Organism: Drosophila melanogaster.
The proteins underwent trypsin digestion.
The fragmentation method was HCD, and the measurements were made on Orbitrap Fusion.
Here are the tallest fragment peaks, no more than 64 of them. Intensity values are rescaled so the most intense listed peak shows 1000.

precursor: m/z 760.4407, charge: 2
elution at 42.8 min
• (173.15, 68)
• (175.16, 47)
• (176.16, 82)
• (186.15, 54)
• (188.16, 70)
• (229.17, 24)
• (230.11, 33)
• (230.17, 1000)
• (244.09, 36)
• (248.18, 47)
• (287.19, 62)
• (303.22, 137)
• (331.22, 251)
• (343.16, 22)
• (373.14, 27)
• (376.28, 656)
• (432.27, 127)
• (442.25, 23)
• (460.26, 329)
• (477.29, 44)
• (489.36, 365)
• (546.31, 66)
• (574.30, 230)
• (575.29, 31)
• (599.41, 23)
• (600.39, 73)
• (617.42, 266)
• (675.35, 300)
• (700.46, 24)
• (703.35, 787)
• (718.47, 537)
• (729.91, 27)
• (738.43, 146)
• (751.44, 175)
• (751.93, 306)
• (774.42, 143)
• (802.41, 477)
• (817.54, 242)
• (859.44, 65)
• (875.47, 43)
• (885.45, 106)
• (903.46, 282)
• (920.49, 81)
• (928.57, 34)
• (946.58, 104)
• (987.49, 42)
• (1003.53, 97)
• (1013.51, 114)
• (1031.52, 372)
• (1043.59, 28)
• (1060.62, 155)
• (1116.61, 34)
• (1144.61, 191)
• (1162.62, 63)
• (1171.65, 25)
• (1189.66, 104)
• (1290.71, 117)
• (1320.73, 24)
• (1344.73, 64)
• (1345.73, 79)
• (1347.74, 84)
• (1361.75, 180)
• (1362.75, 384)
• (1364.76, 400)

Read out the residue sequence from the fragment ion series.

With m/z 760.4407 and charge 2+, the precursor has a neutral mass of 1518.867 Da.

y series, reading in from the C-terminus, initial value water plus a proton (19.018):
y1 376.28: +357.26 = K(+229.16)
y2 489.36: +113.08 = L/I
y3 617.42: +128.06 = Q
y4 718.47: +101.05 = T
y5 817.54: +99.07 = V
y6 946.58: +129.04 = E
y7 1060.62: +114.04 = N
y8 1189.66: +129.04 = E
From the final y ion to the whole peptide (MH+): 330.21 = T with the terminal +229.16

From the N-terminus, the b series, with one proton (1.007) as its origin:
b1 331.22: +330.21 = T with the terminal +229.16
b2 460.26: +129.04 = E
b3 574.30: +114.04 = N
b4 703.35: +129.05 = E
b5 802.41: +99.06 = V
b6 903.46: +101.05 = T
b7 1031.52: +128.06 = Q
b8 1144.61: +113.09 = L/I
Gap from the last b ion to MH+ - H2O: 357.25 = K(+229.16)

Calculated mass 1518.866 Da; matched peptide [TMT6plex]-TENEVTQLK[TMT6plex]. The ladders do not distinguish L from I.

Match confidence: almost certain
Fragment annotation: 376.28: y1 | 489.36: y2 | 617.42: y3 | 718.47: y4 | 817.54: y5 | 946.58: y6 | 1060.62: y7 | 1189.66: y8 | 331.22: b1 | 460.26: b2 | 574.30: b3 | 703.35: b4 | 802.41: b5 | 903.46: b6 | 1031.52: b7 | 1144.61: b8 | 599.41: y3-H2O | 600.39: y3-NH3 | 700.46: y4-H2O | 928.57: y6-H2O | 1043.59: y7-NH3 | 1171.65: y8-H2O | 442.25: b2-H2O | 885.45: b6-H2O | 1013.51: b7-H2O | 303.22: a1 | 432.27: a2 | 546.31: a3 | 675.35: a4 | 774.42: a5 | 875.47: a6 | 1003.53: a7 | 1116.61: a8 | 751.44: prec-H2O++ | 751.93: prec-NH3++ | 230.11: int TQ | 244.09: int EN | 343.16: int NEV | 373.14: int ENE | 230.17: tag ion